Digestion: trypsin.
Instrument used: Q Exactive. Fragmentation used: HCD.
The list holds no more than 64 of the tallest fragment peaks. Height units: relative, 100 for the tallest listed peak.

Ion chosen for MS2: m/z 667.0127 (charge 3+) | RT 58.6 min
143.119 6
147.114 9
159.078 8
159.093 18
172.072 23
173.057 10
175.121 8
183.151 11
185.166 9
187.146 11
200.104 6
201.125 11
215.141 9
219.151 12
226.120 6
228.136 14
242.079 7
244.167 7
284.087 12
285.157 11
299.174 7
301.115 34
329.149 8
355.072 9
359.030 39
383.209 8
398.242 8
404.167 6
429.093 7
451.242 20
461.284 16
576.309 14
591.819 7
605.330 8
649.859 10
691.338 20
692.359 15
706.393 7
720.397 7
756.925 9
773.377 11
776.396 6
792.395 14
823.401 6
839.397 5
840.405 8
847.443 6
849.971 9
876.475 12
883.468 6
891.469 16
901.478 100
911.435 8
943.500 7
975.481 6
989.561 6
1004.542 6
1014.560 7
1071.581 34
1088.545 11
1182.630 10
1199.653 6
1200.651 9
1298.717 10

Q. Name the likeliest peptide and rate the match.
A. NGEWTIVQGLPIDDASRK [0.99]

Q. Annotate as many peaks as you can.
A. 147.11: y1, 461.28: y4, 576.31: y5, 691.34: y6, 901.48: y8, 451.24: y8^2, 1014.56: y9, 1071.58: y10, 1199.65: y11, 1298.72: y12, 649.86: y12^2, 756.93: y14^2, 849.97: y15^2, 172.07: b2, 301.12: b3, 883.47: y8-H2O, 284.09: b3-NH3, 911.44: b8-NH3, 159.08: int AS, 187.15: int TI-CO, 215.14: int TI, 228.14: int VQ, 285.16: int VQG, 299.17: int QGL, 398.24: int IVQG, 159.09: imm. W, 1200.65: y11 isotope

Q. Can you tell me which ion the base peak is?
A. m/z 901.478 = y8; the last 8 residues (PIDDASRK), charge 1+.

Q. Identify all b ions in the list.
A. b2 and b3.

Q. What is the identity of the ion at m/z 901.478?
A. m/z: 901.478 | Ion: y8 | Description: the last 8 residues (PIDDASRK), charge 1+